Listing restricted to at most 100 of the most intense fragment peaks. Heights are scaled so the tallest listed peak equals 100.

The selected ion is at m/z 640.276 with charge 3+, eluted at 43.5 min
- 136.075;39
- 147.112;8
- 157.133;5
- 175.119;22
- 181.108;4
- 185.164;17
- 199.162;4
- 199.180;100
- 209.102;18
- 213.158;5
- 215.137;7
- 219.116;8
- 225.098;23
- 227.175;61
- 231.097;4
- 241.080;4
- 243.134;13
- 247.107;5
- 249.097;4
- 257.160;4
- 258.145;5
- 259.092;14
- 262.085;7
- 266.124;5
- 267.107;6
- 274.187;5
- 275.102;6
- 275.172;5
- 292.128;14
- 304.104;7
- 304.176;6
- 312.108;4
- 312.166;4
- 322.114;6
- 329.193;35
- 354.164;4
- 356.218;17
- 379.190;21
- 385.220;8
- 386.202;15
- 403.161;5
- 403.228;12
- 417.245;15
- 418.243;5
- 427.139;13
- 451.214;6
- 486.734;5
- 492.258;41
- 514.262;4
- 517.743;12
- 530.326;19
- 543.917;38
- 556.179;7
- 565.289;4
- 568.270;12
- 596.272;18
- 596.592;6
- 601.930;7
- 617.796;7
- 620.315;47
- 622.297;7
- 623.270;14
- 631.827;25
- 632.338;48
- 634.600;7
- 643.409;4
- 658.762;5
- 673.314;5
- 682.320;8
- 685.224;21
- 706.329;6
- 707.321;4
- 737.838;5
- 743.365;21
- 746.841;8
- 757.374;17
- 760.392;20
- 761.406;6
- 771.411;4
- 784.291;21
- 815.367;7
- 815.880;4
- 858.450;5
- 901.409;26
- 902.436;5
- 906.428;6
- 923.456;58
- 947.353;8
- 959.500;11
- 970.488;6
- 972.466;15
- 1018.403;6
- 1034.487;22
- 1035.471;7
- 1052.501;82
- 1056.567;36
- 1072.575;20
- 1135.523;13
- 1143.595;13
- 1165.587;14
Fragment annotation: none
Assignment: no confident match
Measured neutral mass: 1917.806 Da

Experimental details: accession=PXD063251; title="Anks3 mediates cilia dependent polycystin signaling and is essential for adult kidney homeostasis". The sample is from Mus musculus. Sample details: strain: Pkd1 flox/flox; Pax8rtTA; TetOCre; material: primary kidney cell culture; extract: anti-Anks3 immunoprecipitate, 75 kDa gel band. Protease for the digest: trypsin. The peptides were measured on Q Exactive Plus.